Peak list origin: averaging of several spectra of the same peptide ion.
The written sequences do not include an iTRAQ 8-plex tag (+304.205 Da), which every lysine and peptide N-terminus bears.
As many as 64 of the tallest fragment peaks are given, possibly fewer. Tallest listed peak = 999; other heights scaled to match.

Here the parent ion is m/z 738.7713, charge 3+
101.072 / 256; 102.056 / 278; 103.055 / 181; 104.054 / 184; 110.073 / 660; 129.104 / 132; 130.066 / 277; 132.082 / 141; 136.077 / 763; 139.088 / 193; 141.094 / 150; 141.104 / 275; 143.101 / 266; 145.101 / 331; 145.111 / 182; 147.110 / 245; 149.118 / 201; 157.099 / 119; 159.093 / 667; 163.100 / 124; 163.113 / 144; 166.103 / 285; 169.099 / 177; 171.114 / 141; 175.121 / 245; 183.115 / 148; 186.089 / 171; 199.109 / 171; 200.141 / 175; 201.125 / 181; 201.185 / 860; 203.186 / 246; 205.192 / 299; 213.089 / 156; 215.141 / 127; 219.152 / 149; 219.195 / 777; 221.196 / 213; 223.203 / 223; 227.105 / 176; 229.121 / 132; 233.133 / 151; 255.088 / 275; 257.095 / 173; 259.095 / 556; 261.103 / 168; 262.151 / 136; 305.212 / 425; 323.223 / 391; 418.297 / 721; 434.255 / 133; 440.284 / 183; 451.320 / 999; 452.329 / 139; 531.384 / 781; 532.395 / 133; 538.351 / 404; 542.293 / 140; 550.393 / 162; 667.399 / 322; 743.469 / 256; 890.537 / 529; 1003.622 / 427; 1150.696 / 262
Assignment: LLPN(+0.98)FIFVANIESK
Match confidence: 99%
PTMs: deamidation on N4 | Calculated mass: 2213.2921 Da | Share of listed intensity explained: 30% | Cleavages seen: 9 of 13 | Source protein: Glycine--tRNA ligase beta subunit (glyS, P00961) | Position in protein: 297-310 | Organism: Escherichia coli | Order taken from the database: P3-N4, V8-I11
Identified fragments: imm(E) 102.06; tag ion 305.21; b1 418.30; y1 451.32; y1 isotope 452.33; b2 531.38; b2 isotope 532.40; y2 538.35; y3 667.40; b4 743.47; b5 890.54; b6 1003.62; b7 1150.70

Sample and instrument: Organism: Escherichia coli. Fragment ions were generated by HCD.